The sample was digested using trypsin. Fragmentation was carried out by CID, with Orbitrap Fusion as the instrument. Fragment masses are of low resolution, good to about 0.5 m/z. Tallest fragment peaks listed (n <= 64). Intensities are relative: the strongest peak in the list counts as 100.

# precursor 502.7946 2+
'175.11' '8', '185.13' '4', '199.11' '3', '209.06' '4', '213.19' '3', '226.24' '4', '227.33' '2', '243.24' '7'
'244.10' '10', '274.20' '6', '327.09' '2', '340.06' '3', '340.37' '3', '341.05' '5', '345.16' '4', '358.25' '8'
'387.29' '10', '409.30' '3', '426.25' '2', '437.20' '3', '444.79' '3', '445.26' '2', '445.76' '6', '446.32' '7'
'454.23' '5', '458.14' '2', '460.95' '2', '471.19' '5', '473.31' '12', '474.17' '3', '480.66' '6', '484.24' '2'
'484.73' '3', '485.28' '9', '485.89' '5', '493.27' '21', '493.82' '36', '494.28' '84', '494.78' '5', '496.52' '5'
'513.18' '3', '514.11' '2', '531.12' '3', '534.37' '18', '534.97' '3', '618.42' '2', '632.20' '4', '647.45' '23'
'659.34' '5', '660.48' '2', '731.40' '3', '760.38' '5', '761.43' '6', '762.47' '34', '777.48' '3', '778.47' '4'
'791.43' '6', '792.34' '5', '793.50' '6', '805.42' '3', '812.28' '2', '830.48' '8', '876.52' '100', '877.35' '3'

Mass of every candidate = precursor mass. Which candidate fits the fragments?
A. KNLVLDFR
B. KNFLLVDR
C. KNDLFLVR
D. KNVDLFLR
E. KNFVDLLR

C (KNDLFLVR). In terms of matched b and y ions, the counts are 6 for A, 6 for B, 13 for C, 6 for D and 5 for E.

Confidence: 0.99
Annotated peaks: 175.11 = y1, 274.20 = y2, 387.29 = y3, 534.37 = y4, 647.45 = y5, 762.47 = y6, 876.52 = y7, 243.24 = b2, 358.25 = b3, 471.19 = b4, 618.42 = b5, 731.40 = b6, 830.48 = b7, 226.24 = b2-NH3, 454.23 = b4-NH3, 494.28 = p-H2O²⁺, 877.35 = y7 isotope